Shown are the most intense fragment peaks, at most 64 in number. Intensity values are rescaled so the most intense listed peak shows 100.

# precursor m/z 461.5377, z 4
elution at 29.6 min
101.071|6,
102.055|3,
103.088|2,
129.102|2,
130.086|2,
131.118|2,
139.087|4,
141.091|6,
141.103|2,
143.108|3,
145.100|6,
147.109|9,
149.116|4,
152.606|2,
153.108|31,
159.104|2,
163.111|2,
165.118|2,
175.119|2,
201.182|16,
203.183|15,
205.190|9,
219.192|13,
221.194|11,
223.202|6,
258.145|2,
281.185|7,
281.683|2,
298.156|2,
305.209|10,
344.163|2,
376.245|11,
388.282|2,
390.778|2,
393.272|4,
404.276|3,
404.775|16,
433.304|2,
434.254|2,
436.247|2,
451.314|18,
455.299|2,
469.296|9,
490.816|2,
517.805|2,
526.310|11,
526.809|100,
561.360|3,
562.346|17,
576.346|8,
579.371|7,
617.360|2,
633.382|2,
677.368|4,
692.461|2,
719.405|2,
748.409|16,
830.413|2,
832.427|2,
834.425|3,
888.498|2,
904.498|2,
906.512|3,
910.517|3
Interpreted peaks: Imm-Q at 101.071; Imm-E at 102.055; intact tag at 305.209; b1+ at 376.245; b2++ at 404.775; y1-H2O+ at 433.304; y1+ at 451.314; b3++ at 469.296; b4-H2O++ at 517.805; b4++ at 526.809; y2-H2O+ at 561.360; y2-NH3+ at 562.346; b5++ at 576.346; y2+ at 579.371; internal-K[iTRAQ8plex]ED at 677.368; y3+ at 692.461
Call: [iTRAQ8plex]-AK[iTRAQ8plex]EDVLQK[iTRAQ8plex] (almost certain)
Modifications: an iTRAQ 8-plex tag on the N-terminus, an iTRAQ 8-plex tag on K2 and an iTRAQ 8-plex tag on K8
Elemental formula: C61[13C]21H143N20[15N]3O23
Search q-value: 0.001

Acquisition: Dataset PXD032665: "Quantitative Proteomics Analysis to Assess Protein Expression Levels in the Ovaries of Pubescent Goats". Sample organism: Capra hircus. The sample: strain: Anhui white goat; material: ovary; itraq mix: prepubertal and pubertal ovaries. The peptides come from proteins digested with trypsin. The mass spectrometer used for acquisition was Q Exactive HF.